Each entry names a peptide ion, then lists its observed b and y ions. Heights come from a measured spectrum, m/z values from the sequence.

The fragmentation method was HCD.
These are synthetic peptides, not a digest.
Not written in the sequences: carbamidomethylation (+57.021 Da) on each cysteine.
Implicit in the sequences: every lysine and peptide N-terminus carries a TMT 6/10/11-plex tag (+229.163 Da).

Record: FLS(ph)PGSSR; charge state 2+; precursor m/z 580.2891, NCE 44
175.12 719 y1
262.15 160 y2
349.18 90 y3
377.24 999 b1
406.20 90 y4
490.32 340 b2
503.26 999 y5

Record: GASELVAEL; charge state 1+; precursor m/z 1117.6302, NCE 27
287.19 30 b1
358.23 90 b2
445.26 70 b3
574.30 320 b4
687.39 609 b5
786.46 999 b6
857.49 589 b7
986.54 669 b8

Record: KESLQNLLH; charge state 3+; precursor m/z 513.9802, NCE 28
156.08 970 y1
269.16 114 y2
402.26 29 b3++
458.80 86 b4++
522.83 257 b5++
579.85 999 b6++
636.39 942 b7++
692.93 571 b8++

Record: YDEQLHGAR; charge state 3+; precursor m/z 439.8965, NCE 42
175.12 480 y1
220.62 330 y4++
246.16 60 y2
277.16 20 y5++
303.18 729 y3
393.23 210 b1
440.24 579 y4
508.26 999 b2
553.32 120 y5
637.30 470 b3
681.38 20 y6
765.36 220 b4
810.42 30 y7
878.45 10 b5
925.45 30 y8

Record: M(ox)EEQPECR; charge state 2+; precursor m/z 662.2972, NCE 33
175.12 210 y1
335.15 999 y2
377.21 130 b1
506.25 90 b2
561.24 220 y4
635.29 210 b3
689.30 270 y5
763.35 390 b4
818.35 160 y6
947.39 220 y7
989.44 260 b6